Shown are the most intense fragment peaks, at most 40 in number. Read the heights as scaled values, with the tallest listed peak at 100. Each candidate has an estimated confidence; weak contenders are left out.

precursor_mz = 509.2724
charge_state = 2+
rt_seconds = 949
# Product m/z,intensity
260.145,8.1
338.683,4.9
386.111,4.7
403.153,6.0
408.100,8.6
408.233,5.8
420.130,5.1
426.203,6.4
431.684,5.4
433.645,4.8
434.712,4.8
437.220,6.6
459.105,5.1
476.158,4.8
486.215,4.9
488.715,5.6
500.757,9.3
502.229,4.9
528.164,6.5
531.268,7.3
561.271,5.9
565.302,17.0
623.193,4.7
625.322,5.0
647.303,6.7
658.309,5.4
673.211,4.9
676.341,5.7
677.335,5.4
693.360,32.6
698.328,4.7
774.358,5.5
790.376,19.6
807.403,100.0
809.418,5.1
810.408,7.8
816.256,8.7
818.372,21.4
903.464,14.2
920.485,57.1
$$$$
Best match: PLNQYQVR
Reliability: confident, 99%
Mods: none; Chemical formula: C45H72N14O13; Precursor error: -9.9 ppm; Backbone bonds with an ion: 4 of 7; Order not shown by the fragments: Y5-R8
Assignments: y4 at 565.302, y5 at 693.360, y6 at 807.403, y7 at 920.485, y5-17 at 676.341, y6-17 at 790.376, y7-17 at 903.464, precursor-17^2 at 500.757

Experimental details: Sample details: organism: Macaca fascicularis; material: sperm. The enzyme used for digestion was trypsin. Data acquired on timsTOF Pro.